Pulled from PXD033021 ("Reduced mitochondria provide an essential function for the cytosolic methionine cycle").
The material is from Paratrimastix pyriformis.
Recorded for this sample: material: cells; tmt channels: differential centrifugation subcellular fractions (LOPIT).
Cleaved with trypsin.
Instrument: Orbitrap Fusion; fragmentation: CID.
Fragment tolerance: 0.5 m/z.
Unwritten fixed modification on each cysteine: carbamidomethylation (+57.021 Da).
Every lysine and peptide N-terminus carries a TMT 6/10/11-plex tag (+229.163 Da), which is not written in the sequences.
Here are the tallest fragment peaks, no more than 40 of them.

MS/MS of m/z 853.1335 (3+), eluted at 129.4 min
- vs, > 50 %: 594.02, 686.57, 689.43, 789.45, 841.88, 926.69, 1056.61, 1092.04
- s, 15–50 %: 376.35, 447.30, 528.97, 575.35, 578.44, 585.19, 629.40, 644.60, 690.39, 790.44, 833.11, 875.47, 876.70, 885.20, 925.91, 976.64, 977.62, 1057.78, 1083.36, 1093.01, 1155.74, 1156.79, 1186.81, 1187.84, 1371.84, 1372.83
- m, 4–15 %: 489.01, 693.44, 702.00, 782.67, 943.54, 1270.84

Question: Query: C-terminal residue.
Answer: Lysine (K).

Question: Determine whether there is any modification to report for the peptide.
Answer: Modifications to report: none.

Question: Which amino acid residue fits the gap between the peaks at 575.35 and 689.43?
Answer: The residue mass of asparagine (N) is 114.04, which matches the gap of 114.08.

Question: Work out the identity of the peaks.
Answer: 376.35 -> y1; 447.30 -> y2; 575.35 -> y3; 689.43 -> y4; 875.47 -> y5; 976.64 -> y6; 489.01 -> y6++; 1186.81 -> y8; 594.02 -> y8++; 644.60 -> y9++; 702.00 -> y10++; 885.20 -> y14++; 629.40 -> b4; 789.45 -> b5; 943.54 -> b7; 1056.61 -> b8; 1155.74 -> b9; 578.44 -> b9++; 1270.84 -> b10; 1371.84 -> b11; 686.57 -> b11++; 841.88 -> b14++; 1092.04 -> b18++; 782.67 -> b13-H2O++; 833.11 -> b14-H2O++; 690.39 -> y4 13C; 790.44 -> b5 13C; 977.62 -> y6 13C; 1057.78 -> b8 13C; 1156.79 -> b9 13C; 1187.84 -> y8 13C; 1372.83 -> b11 13C

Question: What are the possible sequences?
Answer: VNSVCPGLVDTPLTWNQAK (0.99)

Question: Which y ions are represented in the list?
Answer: y1, y2, y3, y4, y5, y6, y8, y9, y10 and y14.

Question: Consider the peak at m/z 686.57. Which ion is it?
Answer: m/z 686.57 = b11++; the first 11 residues (VNSVCPGLVDT), charge 2+.

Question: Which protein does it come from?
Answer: Oxidoreductase (PAPYR_10855, A0ABQ8U529), residues 217 to 235.

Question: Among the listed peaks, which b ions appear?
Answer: b4, b5, b7, b8, b9, b10, b11, b14 and b18.